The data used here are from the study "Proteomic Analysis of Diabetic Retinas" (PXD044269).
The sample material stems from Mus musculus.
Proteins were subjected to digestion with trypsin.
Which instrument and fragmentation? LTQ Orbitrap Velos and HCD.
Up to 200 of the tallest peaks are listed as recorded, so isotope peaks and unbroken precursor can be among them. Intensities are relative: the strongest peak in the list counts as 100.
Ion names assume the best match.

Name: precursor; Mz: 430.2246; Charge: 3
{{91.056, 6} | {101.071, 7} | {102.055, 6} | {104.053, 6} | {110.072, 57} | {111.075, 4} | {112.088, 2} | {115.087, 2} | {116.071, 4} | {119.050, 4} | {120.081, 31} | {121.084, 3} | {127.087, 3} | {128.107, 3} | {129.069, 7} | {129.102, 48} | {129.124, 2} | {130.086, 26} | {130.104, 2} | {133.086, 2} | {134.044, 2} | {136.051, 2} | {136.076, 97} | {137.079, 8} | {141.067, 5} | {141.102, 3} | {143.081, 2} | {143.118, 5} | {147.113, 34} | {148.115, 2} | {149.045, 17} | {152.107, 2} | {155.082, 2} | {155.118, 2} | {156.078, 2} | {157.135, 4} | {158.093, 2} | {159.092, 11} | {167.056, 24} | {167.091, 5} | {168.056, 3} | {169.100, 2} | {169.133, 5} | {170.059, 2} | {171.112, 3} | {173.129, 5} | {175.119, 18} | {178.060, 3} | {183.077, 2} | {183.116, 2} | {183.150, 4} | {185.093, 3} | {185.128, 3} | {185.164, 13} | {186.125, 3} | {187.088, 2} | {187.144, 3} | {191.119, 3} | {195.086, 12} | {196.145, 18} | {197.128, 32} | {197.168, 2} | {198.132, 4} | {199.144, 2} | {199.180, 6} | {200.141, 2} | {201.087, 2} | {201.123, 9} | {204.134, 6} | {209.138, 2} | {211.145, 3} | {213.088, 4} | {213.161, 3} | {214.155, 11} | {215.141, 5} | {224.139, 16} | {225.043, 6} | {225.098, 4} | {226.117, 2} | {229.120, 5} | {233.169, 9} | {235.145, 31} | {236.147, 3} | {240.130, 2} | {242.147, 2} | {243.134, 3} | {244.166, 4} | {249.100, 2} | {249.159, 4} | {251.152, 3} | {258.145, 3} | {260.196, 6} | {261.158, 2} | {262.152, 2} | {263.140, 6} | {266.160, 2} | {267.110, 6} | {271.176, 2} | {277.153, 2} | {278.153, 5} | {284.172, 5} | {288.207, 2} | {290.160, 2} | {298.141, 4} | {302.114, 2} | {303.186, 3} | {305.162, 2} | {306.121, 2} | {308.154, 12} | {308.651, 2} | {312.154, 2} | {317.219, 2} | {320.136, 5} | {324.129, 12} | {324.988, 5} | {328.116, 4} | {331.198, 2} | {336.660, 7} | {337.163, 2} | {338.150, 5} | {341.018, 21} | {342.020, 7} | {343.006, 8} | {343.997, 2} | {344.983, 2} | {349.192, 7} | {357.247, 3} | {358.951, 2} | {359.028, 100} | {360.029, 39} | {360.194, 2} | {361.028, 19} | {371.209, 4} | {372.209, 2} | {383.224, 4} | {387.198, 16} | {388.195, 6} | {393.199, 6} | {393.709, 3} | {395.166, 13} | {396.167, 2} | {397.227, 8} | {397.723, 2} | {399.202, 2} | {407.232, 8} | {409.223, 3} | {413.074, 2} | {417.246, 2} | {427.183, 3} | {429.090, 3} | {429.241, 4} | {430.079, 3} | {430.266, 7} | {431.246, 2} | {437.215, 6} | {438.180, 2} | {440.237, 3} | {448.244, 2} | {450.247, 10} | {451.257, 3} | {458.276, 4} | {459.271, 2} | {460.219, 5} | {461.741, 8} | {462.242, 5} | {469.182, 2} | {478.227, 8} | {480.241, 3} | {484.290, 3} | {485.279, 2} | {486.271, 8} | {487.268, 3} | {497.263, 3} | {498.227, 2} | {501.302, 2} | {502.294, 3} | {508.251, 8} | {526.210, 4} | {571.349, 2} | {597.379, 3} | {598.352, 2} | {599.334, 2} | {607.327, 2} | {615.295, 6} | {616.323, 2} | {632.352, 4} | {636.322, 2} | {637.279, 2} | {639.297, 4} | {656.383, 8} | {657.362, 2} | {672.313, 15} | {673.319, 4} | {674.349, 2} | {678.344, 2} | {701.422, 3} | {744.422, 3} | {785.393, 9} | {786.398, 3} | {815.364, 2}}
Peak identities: nothing assigned
Candidates: no peptide assigned
Measured neutral mass: 1287.652 Da